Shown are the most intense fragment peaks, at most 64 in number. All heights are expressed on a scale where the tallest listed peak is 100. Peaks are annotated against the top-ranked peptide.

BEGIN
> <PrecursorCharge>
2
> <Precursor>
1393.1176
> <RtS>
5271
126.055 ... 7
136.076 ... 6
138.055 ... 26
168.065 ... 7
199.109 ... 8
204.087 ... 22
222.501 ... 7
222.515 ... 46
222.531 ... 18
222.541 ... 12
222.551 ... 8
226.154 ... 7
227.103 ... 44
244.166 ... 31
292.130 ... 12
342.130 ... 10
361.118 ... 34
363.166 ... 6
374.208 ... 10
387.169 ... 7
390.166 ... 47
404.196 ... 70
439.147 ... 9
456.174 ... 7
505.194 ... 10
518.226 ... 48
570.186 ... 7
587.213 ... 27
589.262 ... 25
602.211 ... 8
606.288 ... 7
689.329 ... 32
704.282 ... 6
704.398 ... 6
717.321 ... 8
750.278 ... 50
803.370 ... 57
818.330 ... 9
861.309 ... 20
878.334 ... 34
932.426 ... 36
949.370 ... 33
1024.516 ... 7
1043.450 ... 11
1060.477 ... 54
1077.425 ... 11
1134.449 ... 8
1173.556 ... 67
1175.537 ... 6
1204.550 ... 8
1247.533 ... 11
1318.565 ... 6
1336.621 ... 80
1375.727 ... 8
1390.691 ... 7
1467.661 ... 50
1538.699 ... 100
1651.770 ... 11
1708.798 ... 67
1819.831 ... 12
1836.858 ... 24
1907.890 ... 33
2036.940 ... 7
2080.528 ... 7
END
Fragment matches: y2 244.17, y3 404.20, y6 689.33, y7 803.37, y9 1060.48, y10 1173.56, y11 1336.62, y12 1467.66, y13 1538.70, y14 1651.77, y15 1708.80, y16 1836.86, y17 1907.89, b3 361.12, b5 587.21, b6 750.28, b7 878.33, b8 949.37, b9 1077.43, b10 1134.45, b11 1247.53, b12 1318.57, y2-H2O 226.15, y3-NH3 387.17, y9-NH3 1043.45, y16-NH3 1819.83, y21-NH3++ 1204.55, b5-NH3 570.19, b7-NH3 861.31, internal PE-CO 199.11, internal PE 227.10, internal YQ 292.13, internal DPE 342.13, internal YQA 363.17, internal PEY 390.17, internal NDPE 456.17, internal DPEY 505.19, internal PEYQ 518.23, internal PEYQA 589.26, internal PEYQAQ 717.32, Y immonium 136.08
Peptide matches:
1. MNDPEYQAQGLAMYLQENGIDC[+57.0215]PK - 0.99
Modifications: carbamidomethylation on C22
Mass error: +0.5 ppm
Matched intensity: 81%
Bonds covered: 16 of 23

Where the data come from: The sample under study is from Homo sapiens. Recorded for this sample: material: kidney tissue; method: LC-MS/MS, Q Exactive HF. Proteolysis was carried out with trypsin. Note that fragmentation was by HCD.